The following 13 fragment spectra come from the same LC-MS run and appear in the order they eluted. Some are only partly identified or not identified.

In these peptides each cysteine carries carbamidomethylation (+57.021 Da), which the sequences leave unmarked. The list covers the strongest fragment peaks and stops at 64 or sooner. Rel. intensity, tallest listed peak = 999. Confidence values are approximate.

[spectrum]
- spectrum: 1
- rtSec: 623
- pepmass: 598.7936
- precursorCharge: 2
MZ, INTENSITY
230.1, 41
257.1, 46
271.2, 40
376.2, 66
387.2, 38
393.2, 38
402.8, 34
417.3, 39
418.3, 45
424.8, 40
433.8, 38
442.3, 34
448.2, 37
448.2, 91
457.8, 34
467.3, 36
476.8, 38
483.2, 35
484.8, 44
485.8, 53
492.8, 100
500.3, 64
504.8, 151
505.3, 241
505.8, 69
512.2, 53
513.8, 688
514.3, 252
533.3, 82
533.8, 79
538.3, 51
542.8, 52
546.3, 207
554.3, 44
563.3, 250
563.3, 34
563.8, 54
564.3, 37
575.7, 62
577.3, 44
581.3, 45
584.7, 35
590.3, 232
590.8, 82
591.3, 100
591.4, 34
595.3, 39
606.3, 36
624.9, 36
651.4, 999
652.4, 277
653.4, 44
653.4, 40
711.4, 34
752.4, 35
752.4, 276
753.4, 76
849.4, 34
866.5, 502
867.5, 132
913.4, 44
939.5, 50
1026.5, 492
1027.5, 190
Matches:
1) AVCNTPHERL	almost certain
Ion assignments: 271.2 -> y2-NH3; 433.8 -> y7++; 504.8 -> y8-H2O++; 513.8 -> y8++; 533.3 -> b9++; 546.3 -> b5; 554.3 -> y4; 563.3 -> y9++; 651.4 -> y5; 652.4 -> y5 isotope; 752.4 -> y6; 753.4 -> y6 isotope; 849.4 -> y7-NH3; 866.5 -> y7; 867.5 -> y7 isotope; 1026.5 -> y8; 1027.5 -> y8 isotope

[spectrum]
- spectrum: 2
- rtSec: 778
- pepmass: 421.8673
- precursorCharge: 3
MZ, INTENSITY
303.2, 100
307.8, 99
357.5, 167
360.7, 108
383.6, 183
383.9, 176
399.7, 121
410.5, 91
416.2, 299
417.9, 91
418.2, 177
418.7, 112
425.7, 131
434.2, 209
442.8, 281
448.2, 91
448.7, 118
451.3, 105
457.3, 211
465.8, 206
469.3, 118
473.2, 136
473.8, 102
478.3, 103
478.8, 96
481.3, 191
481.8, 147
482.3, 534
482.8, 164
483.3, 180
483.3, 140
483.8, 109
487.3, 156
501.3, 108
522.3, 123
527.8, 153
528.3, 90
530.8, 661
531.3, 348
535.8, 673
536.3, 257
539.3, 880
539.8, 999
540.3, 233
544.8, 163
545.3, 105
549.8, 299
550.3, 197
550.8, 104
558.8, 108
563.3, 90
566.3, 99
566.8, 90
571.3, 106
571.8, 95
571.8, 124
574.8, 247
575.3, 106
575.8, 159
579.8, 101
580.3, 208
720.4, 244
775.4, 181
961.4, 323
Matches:
1) DANKDRFNHF	almost certain
Ion assignments: 303.2 -> y2; 360.7 -> y5++; 418.2 -> y6++; 481.3 -> b8++; 482.3 -> y7++; 539.3 -> y8++; 549.8 -> b9++; 574.8 -> y9++; 720.4 -> y5; 961.4 -> b8

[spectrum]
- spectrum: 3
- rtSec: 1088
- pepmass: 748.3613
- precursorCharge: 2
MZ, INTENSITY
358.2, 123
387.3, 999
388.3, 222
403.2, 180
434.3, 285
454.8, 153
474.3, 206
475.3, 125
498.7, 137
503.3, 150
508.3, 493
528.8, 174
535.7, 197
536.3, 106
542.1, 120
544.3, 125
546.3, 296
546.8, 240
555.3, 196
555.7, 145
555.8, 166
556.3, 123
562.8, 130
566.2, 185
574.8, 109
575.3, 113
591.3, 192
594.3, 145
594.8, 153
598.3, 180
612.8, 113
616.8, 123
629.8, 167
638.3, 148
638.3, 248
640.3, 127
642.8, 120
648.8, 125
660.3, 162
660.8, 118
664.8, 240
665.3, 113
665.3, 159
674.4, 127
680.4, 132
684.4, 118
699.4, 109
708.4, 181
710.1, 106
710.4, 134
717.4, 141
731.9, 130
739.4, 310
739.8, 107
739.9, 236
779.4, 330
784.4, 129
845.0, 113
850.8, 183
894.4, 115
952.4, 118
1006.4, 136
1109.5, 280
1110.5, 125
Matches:
1) HANANLSADQSPSAL	highly likely
Ion assignments: 387.3 -> y4; 388.3 -> y4 isotope; 474.3 -> y5; 508.3 -> b5; 708.4 -> b7; 717.4 -> y7; 739.4 -> p-H2O++; 779.4 -> b8; 894.4 -> b9; 1109.5 -> b11; 1110.5 -> b11 isotope

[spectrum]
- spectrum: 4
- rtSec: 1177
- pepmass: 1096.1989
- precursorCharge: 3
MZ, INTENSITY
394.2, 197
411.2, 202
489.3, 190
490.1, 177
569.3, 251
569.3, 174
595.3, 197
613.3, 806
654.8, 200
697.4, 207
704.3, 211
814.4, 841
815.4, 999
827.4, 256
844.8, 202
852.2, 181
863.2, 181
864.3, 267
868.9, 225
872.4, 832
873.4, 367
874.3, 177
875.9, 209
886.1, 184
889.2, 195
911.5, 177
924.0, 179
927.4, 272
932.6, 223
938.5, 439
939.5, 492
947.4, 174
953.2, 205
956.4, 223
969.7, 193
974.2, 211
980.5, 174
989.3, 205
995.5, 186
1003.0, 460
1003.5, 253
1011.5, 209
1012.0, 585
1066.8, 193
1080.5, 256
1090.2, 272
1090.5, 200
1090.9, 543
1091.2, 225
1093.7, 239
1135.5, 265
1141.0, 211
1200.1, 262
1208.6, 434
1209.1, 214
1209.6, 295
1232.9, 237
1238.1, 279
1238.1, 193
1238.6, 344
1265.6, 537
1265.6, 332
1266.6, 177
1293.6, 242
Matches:
1) QAQLQTGSPPATTQPQGTTQPPAQPASQGSGPTA	about even
Ion assignments: 489.3 -> y6; 569.3 -> b5; 704.3 -> y8; 814.4 -> b8; 872.4 -> y10; 873.4 -> y10 isotope; 911.5 -> b9; 938.5 -> b19-H2O++; 947.4 -> b19++; 1012.0 -> b20++; 1090.5 -> p-H2O+++; 1208.6 -> b24++; 1265.6 -> y14

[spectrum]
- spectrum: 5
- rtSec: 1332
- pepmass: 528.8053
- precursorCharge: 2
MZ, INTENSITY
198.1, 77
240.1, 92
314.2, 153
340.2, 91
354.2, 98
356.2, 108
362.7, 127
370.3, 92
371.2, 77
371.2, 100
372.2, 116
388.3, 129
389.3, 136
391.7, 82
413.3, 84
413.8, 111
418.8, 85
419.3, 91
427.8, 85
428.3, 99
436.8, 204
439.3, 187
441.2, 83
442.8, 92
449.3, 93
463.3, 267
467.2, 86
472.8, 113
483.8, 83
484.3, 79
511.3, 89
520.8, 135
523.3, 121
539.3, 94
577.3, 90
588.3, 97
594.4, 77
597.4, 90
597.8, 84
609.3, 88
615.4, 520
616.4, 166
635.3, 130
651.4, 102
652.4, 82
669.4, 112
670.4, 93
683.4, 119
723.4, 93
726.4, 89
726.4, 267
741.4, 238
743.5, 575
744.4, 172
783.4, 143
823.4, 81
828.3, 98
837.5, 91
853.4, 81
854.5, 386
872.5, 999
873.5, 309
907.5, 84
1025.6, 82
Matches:
1) AIEQNLGKAL	almost certain
Ion assignments: 314.2 -> b3; 370.3 -> y4-H2O; 371.2 -> y4-NH3; 388.3 -> y4; 436.8 -> y8++; 539.3 -> b5-NH3; 615.4 -> y6; 616.4 -> y6 isotope; 651.4 -> b6-H2O; 669.4 -> b6; 726.4 -> b7; 743.5 -> y7; 744.4 -> y7 isotope; 837.5 -> b8-NH3; 854.5 -> b8; 872.5 -> y8; 873.5 -> y8 isotope; 907.5 -> b9-H2O

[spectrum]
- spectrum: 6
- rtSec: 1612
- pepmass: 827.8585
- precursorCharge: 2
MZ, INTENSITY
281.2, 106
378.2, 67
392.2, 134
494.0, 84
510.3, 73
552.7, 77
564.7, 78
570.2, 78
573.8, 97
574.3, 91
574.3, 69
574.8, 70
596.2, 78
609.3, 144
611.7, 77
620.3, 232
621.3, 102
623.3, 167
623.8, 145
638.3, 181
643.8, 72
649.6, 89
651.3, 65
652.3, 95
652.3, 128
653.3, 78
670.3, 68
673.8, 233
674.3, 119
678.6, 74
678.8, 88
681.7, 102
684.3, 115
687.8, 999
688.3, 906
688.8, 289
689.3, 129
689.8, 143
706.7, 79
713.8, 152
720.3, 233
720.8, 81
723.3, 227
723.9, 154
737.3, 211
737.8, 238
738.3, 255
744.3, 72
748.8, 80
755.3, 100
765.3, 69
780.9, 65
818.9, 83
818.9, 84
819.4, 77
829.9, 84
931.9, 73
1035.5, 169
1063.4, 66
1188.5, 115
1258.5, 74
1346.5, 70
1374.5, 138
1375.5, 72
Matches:
1) VEFEDPRDAEDAVY	almost certain
Ion assignments: 281.2 -> y2; 596.2 -> y5; 620.3 -> b5; 621.3 -> b5 isotope; 652.3 -> b11++; 687.8 -> b12++; 713.8 -> y12++; 737.3 -> b13++; 818.9 -> p-H2O++; 1035.5 -> y9; 1188.5 -> b10; 1346.5 -> a12; 1374.5 -> b12; 1375.5 -> b12 isotope

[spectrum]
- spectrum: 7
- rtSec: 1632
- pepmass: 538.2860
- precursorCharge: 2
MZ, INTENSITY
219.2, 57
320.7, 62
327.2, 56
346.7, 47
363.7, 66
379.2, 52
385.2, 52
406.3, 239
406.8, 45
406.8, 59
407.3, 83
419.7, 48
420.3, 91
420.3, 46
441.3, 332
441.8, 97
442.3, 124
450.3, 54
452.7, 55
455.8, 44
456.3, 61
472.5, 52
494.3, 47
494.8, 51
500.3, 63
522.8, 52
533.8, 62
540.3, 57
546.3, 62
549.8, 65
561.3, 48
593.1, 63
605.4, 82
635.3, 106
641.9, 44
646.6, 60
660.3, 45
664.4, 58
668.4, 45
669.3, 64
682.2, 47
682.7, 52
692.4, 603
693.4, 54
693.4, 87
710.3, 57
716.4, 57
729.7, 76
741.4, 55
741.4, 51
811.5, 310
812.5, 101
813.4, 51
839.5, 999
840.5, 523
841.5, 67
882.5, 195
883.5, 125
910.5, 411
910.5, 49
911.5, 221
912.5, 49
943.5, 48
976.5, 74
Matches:
1) VARNPPGFAF	almost certain
Ion assignments: 219.2 -> y2-H2O; 327.2 -> b3; 420.3 -> b8++; 441.3 -> b4 or y4; 635.3 -> y6 or b6; 664.4 -> a7; 692.4 -> b7; 693.4 -> b7 isotope; 811.5 -> a8; 839.5 -> b8; 840.5 -> b8 isotope; 882.5 -> a9; 910.5 -> b9; 976.5 -> y9

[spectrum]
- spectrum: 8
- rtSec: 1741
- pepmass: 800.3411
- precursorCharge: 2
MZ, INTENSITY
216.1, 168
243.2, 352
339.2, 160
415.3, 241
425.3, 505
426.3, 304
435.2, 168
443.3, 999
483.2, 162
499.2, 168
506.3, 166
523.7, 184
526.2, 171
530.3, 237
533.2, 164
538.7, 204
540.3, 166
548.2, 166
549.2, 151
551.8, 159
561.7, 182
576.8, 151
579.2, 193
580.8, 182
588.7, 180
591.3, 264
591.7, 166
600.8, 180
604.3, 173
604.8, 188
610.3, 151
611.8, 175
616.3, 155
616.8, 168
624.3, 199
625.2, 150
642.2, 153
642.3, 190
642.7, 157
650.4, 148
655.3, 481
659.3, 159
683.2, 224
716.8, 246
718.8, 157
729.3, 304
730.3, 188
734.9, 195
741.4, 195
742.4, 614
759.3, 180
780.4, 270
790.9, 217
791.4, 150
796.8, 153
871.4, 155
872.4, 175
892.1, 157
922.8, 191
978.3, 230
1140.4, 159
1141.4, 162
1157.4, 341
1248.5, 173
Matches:
1) LEVTPDSENDFGNY	highly likely
Ion assignments: 243.2 -> b2; 415.3 -> a4; 425.3 -> b4-H2O; 443.3 -> b4; 483.2 -> y4-NH3; 540.3 -> b5; 655.3 -> b6; 729.3 -> y6; 730.3 -> y6 isotope; 742.4 -> b7; 791.4 -> p-H2O++; 871.4 -> b8; 1140.4 -> y10-NH3; 1157.4 -> y10

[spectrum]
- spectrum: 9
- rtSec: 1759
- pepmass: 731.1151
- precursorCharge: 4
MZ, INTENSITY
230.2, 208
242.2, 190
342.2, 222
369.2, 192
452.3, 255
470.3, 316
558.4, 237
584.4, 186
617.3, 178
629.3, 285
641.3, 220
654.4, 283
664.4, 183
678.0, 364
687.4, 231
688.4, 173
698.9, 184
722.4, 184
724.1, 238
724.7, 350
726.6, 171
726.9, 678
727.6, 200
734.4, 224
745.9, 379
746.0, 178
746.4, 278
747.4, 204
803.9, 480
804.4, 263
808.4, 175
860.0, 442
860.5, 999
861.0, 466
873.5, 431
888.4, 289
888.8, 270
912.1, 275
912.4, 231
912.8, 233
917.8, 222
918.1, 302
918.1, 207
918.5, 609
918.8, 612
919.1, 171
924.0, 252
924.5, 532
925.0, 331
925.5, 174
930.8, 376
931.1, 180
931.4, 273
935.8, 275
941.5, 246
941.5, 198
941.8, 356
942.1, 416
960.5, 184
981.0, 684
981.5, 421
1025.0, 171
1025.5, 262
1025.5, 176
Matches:
1) VASEEAFVKESKEETPGTEWEKVAQL	almost certain
Ion assignments: 230.2 -> a3; 242.2 -> y2-H2O; 369.2 -> b4-H2O; 558.4 -> y5; 629.3 -> y11++; 687.4 -> y6; 726.9 -> p-H2O++++; 734.4 -> b7; 745.9 -> b20+++; 873.5 -> y7; 918.1 -> y24+++; 941.8 -> y25+++; 960.5 -> b18++; 981.0 -> y17++; 1025.5 -> b19++

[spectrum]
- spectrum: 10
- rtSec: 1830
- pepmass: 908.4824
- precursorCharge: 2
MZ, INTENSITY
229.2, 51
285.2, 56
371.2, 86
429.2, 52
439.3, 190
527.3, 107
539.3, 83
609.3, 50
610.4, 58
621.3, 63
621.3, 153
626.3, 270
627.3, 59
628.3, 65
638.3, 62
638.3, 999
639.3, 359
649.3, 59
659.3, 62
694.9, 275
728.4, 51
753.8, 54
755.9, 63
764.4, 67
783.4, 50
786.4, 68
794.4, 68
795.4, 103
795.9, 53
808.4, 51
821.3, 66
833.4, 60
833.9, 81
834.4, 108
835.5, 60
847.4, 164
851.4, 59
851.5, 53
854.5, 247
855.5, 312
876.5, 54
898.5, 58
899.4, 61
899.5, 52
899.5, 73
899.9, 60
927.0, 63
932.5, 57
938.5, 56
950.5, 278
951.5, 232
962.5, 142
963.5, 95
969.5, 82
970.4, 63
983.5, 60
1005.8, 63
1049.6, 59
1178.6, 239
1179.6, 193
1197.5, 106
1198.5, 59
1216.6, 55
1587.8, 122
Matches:
1) AQPNQVPVQPEATQVPL	highly likely
Ion assignments: 229.2 -> y2; 439.3 -> y4-NH3; 539.3 -> b5; 621.3 -> b6-NH3; 628.3 -> y6; 638.3 -> b6; 639.3 -> b6 isotope; 834.4 -> b8; 835.5 -> b8 isotope; 854.5 -> y8; 899.5 -> p-H2O++; 962.5 -> b9; 963.5 -> b9 isotope; 1178.6 -> y11; 1179.6 -> y11 isotope; 1587.8 -> b15

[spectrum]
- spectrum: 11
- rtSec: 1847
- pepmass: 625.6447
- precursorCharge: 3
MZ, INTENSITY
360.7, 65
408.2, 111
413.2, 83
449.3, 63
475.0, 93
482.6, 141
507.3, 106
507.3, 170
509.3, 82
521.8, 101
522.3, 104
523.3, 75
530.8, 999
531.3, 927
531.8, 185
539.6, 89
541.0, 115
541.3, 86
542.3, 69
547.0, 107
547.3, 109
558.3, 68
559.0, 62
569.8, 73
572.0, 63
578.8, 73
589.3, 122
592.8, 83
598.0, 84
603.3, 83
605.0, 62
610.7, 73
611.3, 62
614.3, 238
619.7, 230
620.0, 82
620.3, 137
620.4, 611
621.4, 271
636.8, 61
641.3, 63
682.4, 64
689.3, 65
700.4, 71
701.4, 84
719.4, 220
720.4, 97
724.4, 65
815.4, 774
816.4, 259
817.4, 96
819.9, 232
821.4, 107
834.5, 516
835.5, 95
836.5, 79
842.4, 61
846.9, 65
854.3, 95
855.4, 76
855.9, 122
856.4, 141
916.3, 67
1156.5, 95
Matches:
1) GEKLNGTDPEDVIRNAF	almost certain
Ion assignments: 408.2 -> b8++; 482.6 -> y8++; 507.3 -> y4; 530.8 -> y9++; 542.3 -> b5; 569.8 -> b11-H2O++; 578.8 -> b11++; 603.3 -> y5-NH3; 620.4 -> y5; 621.4 -> y5 isotope; 682.4 -> b7-H2O; 700.4 -> b7; 701.4 -> y6-H2O; 719.4 -> y6; 720.4 -> y6 isotope; 724.4 -> y13++; 815.4 -> b8; 819.9 -> b15++; 834.5 -> y7; 835.5 -> y7 isotope; 1156.5 -> b11

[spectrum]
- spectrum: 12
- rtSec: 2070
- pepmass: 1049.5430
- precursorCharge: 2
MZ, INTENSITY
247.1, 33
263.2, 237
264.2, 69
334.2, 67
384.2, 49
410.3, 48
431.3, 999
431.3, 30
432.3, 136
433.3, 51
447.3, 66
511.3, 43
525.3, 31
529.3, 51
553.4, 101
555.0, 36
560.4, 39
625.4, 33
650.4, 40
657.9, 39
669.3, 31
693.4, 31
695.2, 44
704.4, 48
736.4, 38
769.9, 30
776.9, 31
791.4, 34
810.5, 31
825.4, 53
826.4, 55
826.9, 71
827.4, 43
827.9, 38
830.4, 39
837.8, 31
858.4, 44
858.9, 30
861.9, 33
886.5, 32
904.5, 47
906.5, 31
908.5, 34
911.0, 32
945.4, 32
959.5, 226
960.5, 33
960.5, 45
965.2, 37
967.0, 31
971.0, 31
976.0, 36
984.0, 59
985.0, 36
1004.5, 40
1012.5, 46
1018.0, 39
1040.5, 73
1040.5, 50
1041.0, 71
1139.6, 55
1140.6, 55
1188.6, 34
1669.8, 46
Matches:
1) GTVPVVASAQTQPASSSVPAPF	highly likely
Ion assignments: 263.2 -> y2; 334.2 -> y3; 431.3 -> y4; 525.3 -> a6; 553.4 -> b6; 693.4 -> b8-H2O; 704.4 -> y7; 791.4 -> y8; 959.5 -> y10; 960.5 -> y10 isotope; 1040.5 -> p-H2O++; 1139.6 -> b12; 1188.6 -> y12

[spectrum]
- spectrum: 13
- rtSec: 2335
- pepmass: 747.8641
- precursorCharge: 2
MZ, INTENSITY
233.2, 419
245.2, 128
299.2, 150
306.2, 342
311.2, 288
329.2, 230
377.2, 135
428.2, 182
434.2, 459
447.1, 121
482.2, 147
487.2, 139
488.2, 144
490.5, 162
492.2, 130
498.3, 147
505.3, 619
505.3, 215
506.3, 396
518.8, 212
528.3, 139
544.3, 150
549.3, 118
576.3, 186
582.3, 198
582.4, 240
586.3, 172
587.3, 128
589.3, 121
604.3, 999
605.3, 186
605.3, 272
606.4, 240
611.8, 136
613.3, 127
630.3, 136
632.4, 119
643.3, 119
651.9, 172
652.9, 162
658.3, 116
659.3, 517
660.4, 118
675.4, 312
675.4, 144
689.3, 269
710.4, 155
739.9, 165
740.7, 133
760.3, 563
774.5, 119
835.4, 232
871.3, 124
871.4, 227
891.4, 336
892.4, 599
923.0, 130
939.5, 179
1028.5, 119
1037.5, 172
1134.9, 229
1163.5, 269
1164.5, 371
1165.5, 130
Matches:
1) SFAQAVACAEAGVTL	almost certain
Ion assignments: 233.2 -> y2; 306.2 -> b3; 434.2 -> b4; 487.2 -> b5-H2O; 488.2 -> b5-NH3; 505.3 -> b5; 576.3 -> a6; 586.3 -> b6-H2O; 589.3 -> y6; 604.3 -> b6; 605.3 -> b6 isotope; 658.3 -> b7-NH3; 660.4 -> y7; 675.4 -> b7; 835.4 -> b8; 891.4 -> y9; 1163.5 -> b12

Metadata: Organism(s): Homo sapiens. Proteogenomic atlas of the healthy human neural retina, combining long-read RNA sequencing, whole-genome sequencing and shotgun proteomics to find novel transcript and protein isoforms. Neural retina from three donors without visual impairment was digested with several proteases to maximise coverage and searched against a custom database of predicted novel open reading frames. Sample conditions: material: neural retina; clinical group: healthy (no visual impairment). Cleaved with chymotrypsin. The spectra were recorded on timsTOF Pro 2. Fragments were measured at unit resolution, so match them within 0.5 m/z.